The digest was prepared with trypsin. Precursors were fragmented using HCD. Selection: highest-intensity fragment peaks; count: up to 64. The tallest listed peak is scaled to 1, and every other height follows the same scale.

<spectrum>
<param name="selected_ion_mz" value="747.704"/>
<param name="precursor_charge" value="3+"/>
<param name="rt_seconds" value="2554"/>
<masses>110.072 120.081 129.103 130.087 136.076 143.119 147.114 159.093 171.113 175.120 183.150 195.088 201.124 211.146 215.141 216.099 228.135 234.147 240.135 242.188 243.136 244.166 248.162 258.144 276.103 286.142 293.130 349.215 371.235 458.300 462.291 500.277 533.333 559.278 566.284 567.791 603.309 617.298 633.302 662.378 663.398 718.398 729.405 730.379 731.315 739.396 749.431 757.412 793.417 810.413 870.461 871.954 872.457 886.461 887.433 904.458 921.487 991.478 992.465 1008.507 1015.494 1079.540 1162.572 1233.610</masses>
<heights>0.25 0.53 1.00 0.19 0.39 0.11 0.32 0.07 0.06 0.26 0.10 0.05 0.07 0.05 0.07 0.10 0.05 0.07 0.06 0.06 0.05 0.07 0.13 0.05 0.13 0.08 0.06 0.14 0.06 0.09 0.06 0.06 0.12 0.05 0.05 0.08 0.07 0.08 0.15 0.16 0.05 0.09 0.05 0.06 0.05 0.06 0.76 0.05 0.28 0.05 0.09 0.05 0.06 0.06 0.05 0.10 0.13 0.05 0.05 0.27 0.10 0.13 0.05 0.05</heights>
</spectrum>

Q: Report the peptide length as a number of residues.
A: 19 residues.

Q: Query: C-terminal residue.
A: Lysine, written K.

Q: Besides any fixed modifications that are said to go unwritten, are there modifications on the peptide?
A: Modifications to report: none.

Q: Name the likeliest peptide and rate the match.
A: KLEEKEEEFASQMEALTTK
Reliability: near certain

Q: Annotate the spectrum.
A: {"120.081": "imm(F)", "129.103": "y1-H2O", "130.087": "y1-NH3", "147.114": "y1", "242.188": "b2", "248.162": "y2", "349.215": "y3", "371.235": "b3", "462.291": "y4", "500.277": "b4", "533.333": "y5", "617.298": "b10^2+", "662.378": "y6", "739.396": "b6-H2O", "757.412": "b6", "793.417": "y7", "886.461": "b7", "904.458": "y8-NH3", "921.487": "y8", "991.478": "y9-NH3", "1008.507": "y9", "1015.494": "b8", "1079.540": "y10", "1162.572": "b9", "1233.610": "b10"}

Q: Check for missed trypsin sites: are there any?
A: 2, C-terminal to K1 and K5.

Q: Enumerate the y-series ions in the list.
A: y1, y2, y3, y4, y5, y6, y7, y8, y9 and y10.

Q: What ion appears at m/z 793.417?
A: m/z 793.417 is due to y7, that is, the last 7 residues (MEALTTK), charge 1+.

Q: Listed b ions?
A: b2, b3, b4, b6, b7, b8, b9 and b10.